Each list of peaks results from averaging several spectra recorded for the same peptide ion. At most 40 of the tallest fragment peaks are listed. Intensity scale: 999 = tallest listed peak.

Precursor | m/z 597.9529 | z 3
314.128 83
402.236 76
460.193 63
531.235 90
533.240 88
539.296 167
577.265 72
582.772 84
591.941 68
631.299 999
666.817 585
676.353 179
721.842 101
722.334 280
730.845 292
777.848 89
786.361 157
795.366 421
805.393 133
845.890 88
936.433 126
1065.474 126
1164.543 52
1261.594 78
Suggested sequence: TTEQAPVEMEHHNLR, probability 0.99
PTMs: none
Backbone bonds with an ion: 12 of 14
Stretches of unproven order: N13-R15
Marked peaks:
314.128 83 b(3)-H2O
402.236 76 y(3)
460.193 63 b(4)
531.235 90 b(5)
533.240 88 y(8) 2+
539.296 167 y(4)
577.265 72 none
582.772 84 y(9) 2+
591.941 68 precursor-H2O 3+
631.299 999 y(10) 2+
666.817 585 y(11) 2+
676.353 179 y(5)
721.842 101 y(12)-H2O 2+
722.334 280 y(12)-NH3 2+
730.845 292 y(12) 2+
777.848 89 none
786.361 157 y(13)-H2O 2+
795.366 421 y(13) 2+
805.393 133 y(6)
845.890 88 y(14) 2+
936.433 126 y(7)
1065.474 126 y(8)
1164.543 52 y(9)
1261.594 78 y(10)

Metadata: In terms of species, the sample is from Zea mays. Fragmentation technique: CID.